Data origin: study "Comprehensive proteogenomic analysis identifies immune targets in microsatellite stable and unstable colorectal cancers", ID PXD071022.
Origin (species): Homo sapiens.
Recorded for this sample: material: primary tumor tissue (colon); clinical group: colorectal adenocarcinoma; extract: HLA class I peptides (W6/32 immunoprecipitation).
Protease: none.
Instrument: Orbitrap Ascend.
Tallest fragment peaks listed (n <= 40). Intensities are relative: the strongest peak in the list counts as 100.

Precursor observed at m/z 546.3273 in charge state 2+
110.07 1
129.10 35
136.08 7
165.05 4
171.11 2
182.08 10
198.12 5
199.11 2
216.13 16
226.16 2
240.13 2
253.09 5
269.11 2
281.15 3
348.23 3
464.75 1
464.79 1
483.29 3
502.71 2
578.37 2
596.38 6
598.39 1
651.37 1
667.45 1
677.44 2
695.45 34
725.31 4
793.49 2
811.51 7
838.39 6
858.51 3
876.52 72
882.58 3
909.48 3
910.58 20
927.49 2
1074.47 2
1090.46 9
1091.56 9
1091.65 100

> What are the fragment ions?
y1 +Y 182.08
y2 +V 281.15
y5 +EKL 651.37
y7 +PK 876.52
b2 +SK 216.13
b7 811.51
b8 +V 910.58
y7-H2O 858.51
b2-H2O 198.12
b2-NH3 199.11
b7-H2O 793.49
a8 882.58
precursor 1091.65
int. KPKE 483.29
int. PKEKL 596.38
int. PKEKLV 695.45
immonium Y 136.08

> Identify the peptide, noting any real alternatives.
SKPKEKLVY
Confidence: very strong, 99%